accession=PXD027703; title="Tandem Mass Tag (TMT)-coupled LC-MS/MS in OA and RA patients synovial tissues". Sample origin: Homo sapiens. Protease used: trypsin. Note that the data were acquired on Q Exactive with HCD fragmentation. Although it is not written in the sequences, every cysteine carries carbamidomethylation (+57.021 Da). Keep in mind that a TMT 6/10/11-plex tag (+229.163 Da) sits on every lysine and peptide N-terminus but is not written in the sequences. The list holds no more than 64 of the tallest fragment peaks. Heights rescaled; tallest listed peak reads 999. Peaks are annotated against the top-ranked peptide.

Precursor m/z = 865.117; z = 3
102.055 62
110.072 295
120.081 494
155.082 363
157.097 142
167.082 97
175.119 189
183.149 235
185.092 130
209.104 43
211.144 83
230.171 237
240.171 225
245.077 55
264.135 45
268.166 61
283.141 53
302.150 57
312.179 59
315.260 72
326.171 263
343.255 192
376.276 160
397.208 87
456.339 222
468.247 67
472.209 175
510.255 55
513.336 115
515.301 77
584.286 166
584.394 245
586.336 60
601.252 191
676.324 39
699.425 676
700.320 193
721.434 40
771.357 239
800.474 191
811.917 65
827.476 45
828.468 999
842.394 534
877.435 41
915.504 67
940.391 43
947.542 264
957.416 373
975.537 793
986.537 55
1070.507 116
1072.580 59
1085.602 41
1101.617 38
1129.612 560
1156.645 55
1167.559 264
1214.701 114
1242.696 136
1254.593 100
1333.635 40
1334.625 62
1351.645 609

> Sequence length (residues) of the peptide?
Residues: 21.

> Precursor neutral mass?
It is 2592.329 Da, since (m/z − 1.00728) × 3 gives that value.

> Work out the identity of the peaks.
| m/z | ion |
|---|---|
| 175.12 | y1 +R |
| 312.18 | y2 +H |
| 472.21 | y3 +C |
| 601.25 | y4 +E |
| 700.32 | y5 +V |
| 771.36 | y6 +A |
| 842.39 | y7 +A |
| 957.42 | y8 +D |
| 1070.51 | y9 +L |
| 1167.56 | y10 +P |
| 584.29 | y10++ |
| 1254.59 | y11 +S |
| 1351.65 | y12 +P |
| 676.32 | y12++ |
| 343.26 | b1 +L |
| 456.34 | b2 +L |
| 584.39 | b3 +Q |
| 699.43 | b4 +D |
| 828.47 | b5 +E |
| 975.54 | b6 +F |
| 1072.58 | b7 +P |
| 1129.61 | b8 +G |
| 1242.70 | b9 +I |
| 940.39 | y8-NH3 |
| 1333.64 | y12-H2O |
| 1334.63 | y12-NH3 |
| 315.26 | a1 |
| 800.47 | a5 |
| 947.54 | a6 |
| 1101.62 | a8 |
| 1214.70 | a9 |
| 155.08 | int PG |
| 157.10 | int PS-CO |
| 167.08 | int PS-H2O |
| 183.15 | int IP-CO |
| 185.09 | int PS |
| 211.14 | int IP |
| 245.08 | int DE |
| 268.17 | int PGI |
| 302.15 | int FPG |
| 326.17 | int PLD |
| 397.21 | int PLDA |
| 468.25 | int PLDAA |
| 510.26 | int PSPLD |
| 102.06 | imm. E |
| 110.07 | imm. H |
| 120.08 | imm. F |
| 230.17 | tag ion |

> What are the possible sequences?
LLQDEFPGIPSPLDAAVECHR (confidence 99%)

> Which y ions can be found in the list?
y1, y2, y3, y4, y5, y6, y7, y8, y9, y10, y11 and y12.

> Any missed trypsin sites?
There are none.

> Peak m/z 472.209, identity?
The ion y3 accounts for m/z 472.209: the last 3 residues (CHR), charge 1+.

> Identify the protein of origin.
Hemopexin (HPX, P02790), residues 131 to 151.